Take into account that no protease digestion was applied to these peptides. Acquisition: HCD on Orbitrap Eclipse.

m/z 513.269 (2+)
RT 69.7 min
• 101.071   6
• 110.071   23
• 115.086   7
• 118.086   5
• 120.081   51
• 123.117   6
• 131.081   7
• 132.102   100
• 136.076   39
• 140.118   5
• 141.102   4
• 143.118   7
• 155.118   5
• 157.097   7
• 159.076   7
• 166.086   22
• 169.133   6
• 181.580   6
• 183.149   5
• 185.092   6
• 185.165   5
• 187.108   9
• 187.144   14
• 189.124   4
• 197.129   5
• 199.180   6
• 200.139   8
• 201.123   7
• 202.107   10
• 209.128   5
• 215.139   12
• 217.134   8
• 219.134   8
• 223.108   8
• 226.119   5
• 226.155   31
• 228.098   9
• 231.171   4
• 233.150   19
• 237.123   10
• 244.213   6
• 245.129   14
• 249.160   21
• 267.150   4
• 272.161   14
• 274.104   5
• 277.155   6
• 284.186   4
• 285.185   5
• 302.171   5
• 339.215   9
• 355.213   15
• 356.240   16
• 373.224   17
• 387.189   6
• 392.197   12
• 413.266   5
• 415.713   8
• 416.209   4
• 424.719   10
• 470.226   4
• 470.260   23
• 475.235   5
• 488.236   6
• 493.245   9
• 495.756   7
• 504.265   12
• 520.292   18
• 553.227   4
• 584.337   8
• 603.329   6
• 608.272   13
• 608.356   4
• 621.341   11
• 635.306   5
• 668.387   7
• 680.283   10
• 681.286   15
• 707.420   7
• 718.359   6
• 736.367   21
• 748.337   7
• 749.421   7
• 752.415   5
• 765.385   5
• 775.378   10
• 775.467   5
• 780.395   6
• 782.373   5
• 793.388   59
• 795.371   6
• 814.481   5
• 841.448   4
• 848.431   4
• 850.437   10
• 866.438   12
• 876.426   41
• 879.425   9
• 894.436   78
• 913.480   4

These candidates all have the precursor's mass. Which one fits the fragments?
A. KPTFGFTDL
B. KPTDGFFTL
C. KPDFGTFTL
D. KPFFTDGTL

Option D, KPFFTDGTL. Matched fragment ions of the b and y series: 3 for A, 5 for B, 5 for C and 9 for D.

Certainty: 0.98
What each peak is: 120.081: imm. F, 131.081: int. GT-CO, 132.102: y1, 159.076: int. GT, 209.128: b2-NH3, 215.139: y2-H2O, 217.134: int. PF-CO, 226.155: b2, 233.150: y2, 245.129: int. PF, 272.161: y3-H2O, 274.104: int. TDG, 302.171: b5-H2O²⁺, 355.213: b3-H2O, 373.224: b3, 387.189: y4-H2O, 392.197: int. PFF, 488.236: y5-H2O, 493.245: int. PFFT, 504.265: prec-H2O²⁺, 520.292: b4, 603.329: b5-H2O, 608.272: int. PFFTD, 621.341: b5, 635.306: y6-H2O, 718.359: b6-H2O, 736.367: b6, 775.378: b7-H2O, 782.373: y7-H2O, 793.388: b7, 866.438: a8, 876.426: b8-H2O, 879.425: y8-H2O, 894.436: b8